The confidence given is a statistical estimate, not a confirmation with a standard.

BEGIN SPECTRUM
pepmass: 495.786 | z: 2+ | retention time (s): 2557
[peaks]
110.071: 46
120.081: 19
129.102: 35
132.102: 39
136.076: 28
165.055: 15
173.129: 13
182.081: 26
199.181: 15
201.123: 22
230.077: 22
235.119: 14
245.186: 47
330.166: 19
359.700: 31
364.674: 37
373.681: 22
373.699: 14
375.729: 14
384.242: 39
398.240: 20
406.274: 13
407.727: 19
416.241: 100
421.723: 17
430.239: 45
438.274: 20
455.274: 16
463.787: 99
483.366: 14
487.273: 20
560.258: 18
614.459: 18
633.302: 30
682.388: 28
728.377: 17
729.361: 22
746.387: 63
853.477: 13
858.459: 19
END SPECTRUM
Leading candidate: DNM(+15.99)KKIIL - 99%
Modified residues: oxidation on M3; Calculated monoisotopic mass: 989.5580 Da; Backbone bonds with an ion: 6 of 7; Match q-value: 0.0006; Source protein: Monoacylglycerol lipase ABHD2 (ABHD2, P08910); Measured neutral mass: 989.557 Da; Order not shown by the fragments: none
Peak labels: 132.102 = y1, 245.186 = y2, 614.459 = y5, 438.274 = y7^2, 230.077 = b2, 633.302 = b5, 746.387 = b6, 373.699 = b6^2, 430.239 = b7^2, 406.274 = y7-64^2, 682.388 = b6-64, 728.377 = b6-18, 729.361 = b6-17, 421.723 = b7-17^2, 463.787 = p-64^2, 487.273 = p-17^2, 483.366 = internal KKII

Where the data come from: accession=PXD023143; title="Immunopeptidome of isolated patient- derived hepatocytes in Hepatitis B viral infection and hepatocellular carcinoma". The origin of the sample is Homo sapiens. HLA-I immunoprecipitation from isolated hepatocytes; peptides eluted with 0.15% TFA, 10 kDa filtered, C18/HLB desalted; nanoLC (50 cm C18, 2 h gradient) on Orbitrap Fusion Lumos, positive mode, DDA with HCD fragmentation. Measurement was carried out with no protease digestion. Instrument = Orbitrap Fusion Lumos; fragmentation = HCD.